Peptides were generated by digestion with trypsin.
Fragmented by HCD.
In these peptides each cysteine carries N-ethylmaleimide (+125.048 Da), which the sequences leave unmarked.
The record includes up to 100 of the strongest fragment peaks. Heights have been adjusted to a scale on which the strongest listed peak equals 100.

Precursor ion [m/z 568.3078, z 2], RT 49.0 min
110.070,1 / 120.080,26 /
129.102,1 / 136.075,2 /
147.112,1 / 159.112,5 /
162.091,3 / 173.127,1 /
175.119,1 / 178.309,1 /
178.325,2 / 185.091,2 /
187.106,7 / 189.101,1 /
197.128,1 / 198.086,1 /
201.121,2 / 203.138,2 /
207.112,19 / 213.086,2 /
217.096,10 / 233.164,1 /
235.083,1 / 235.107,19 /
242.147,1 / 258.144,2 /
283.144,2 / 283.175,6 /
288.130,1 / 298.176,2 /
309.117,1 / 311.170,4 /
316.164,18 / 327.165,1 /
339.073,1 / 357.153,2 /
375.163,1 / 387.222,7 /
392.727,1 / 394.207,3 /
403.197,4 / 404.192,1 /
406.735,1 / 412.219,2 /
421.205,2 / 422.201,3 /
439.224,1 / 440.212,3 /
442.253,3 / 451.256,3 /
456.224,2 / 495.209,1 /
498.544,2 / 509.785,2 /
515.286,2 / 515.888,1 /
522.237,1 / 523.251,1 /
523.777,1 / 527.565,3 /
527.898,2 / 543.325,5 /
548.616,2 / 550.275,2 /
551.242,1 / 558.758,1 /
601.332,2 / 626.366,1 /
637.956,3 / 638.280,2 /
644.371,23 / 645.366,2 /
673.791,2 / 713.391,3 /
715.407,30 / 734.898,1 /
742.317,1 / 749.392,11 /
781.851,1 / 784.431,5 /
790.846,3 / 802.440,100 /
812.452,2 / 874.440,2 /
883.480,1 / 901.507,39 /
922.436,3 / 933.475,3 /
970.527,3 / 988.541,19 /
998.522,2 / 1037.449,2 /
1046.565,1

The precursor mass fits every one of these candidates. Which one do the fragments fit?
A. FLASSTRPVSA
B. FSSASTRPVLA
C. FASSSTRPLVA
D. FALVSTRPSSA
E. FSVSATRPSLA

Result: E, FSVSATRPSLA. Matched fragment ions of the b and y series: 3 for A, 8 for B, 3 for C, 3 for D and 14 for E.

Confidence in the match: 0.99
Peak annotations:
- 802.440: y8
- 901.507: y9
- 715.407: y7
- 120.080: immonium F
- 644.371: y6
- 207.112: a2
- 235.107: b2
- 988.541: y10
- 316.164: b3-H2O
- 749.392: b7
- 217.096: b2-H2O
- 387.222: y4
- 187.106: int SV
- 159.112: int SV-CO
- 784.431: y8-H2O
- 543.325: y5
- 403.197: b4-H2O
- 451.256: y9++
- 970.527: y10-H2O
- 442.253: y9-H2O++
- 933.475: b9
- 258.144: int VSA
- 203.138: y2
- 185.091: int PS
- 298.176: int PSL
- 201.121: int SL
- 421.205: b4
- 626.366: y6-H2O
- 1046.565: b10
- 173.127: int SL-CO